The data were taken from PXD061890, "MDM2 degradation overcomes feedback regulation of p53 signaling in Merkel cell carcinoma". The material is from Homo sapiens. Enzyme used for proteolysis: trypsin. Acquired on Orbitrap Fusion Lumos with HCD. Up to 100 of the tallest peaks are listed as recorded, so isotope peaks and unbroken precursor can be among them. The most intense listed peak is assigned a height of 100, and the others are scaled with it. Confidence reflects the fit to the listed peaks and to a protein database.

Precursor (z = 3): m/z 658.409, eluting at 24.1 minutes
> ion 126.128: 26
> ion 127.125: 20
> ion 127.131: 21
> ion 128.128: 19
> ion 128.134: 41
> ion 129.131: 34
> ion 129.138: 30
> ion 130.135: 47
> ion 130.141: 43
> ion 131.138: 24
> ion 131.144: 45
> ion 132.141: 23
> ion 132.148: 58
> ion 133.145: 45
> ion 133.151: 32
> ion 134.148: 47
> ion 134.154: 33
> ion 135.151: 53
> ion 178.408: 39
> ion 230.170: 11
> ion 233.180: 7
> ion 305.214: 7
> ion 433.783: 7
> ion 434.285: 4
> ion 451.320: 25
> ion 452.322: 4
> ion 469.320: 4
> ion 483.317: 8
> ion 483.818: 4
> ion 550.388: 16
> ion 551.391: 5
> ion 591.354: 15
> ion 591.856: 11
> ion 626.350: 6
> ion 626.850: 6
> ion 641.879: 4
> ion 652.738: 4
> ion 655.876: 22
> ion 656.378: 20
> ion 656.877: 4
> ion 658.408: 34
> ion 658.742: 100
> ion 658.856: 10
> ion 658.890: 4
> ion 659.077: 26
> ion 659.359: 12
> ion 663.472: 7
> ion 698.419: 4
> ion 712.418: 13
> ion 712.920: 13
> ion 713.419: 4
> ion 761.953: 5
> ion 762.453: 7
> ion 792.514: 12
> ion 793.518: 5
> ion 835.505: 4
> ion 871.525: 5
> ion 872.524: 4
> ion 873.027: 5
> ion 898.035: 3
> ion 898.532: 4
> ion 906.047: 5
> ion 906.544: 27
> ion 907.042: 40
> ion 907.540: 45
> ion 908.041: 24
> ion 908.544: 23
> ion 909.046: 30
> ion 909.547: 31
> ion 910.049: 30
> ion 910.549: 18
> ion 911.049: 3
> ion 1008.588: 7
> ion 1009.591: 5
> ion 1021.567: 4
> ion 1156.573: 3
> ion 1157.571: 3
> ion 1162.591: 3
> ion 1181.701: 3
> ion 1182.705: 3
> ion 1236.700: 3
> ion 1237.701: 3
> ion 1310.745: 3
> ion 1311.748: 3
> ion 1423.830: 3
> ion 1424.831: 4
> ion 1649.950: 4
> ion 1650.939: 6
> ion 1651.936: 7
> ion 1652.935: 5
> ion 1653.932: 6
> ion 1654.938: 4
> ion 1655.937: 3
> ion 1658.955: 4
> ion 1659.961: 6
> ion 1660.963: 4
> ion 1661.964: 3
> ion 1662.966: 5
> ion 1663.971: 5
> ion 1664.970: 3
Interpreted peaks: 451.320 = y1 +K[TMTpro]; 550.388 = y2 +V; 663.472 = y3 +I; 792.514 = y4 +E; 1008.588 = y6 +TD; 1236.700 = y8 +EV; 433.783 = b2²⁺ +[TMTpro]-K[TMTpro]E; 483.317 = b3²⁺ +V; 1181.701 = b5 +TD; 591.354 = b5²⁺; 1310.745 = b6 +E; 655.876 = b6²⁺; 1423.830 = b7 +I; 712.418 = b7²⁺; 761.953 = b8²⁺ +V; 652.738 = precursor-NH3³⁺; 658.408 = precursor³⁺; 305.214 = intact tag; 126.128 = reporter ion; 127.125 = reporter ion; 127.131 = reporter ion; 128.128 = reporter ion; 128.134 = reporter ion; 129.131 = reporter ion; 129.138 = reporter ion; 130.135 = reporter ion; 130.141 = reporter ion; 131.138 = reporter ion; 131.144 = reporter ion; 132.141 = reporter ion; 132.148 = reporter ion; 133.145 = reporter ion; 133.151 = reporter ion; 134.148 = reporter ion; 134.154 = reporter ion; 135.151 = reporter ion; 434.285 = b2²⁺ M+1; 452.322 = y1 M+1; 483.818 = b3²⁺ M+1; 551.391 = y2 M+1; 591.856 = b5²⁺ M+1; 656.378 = b6²⁺ M+1; 656.877 = b6²⁺ M+2; 712.920 = b7²⁺ M+1; 713.419 = b7²⁺ M+2; 762.453 = b8²⁺ M+1; 793.518 = y4 M+1; 1009.591 = y6 M+1; 1182.705 = b5 M+1; 1237.701 = y8 M+1; 1311.748 = b6 M+1; 1424.831 = b7 M+1
Best candidate: [TMTpro]-K[TMTpro]EVTDEIVK[TMTpro]
Match confidence: 99%
PTMs: a TMTpro tag on the N-terminus, a TMTpro tag on K1 and a TMTpro tag on K9; Chemical formula: C70[13C]21H156N14[15N]6O26; Calculated monoisotopic mass: 1972.2026 Da; Share of listed intensity explained: 60%; Cleavages seen: 7 of 8; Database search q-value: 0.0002; Organism: Homo sapiens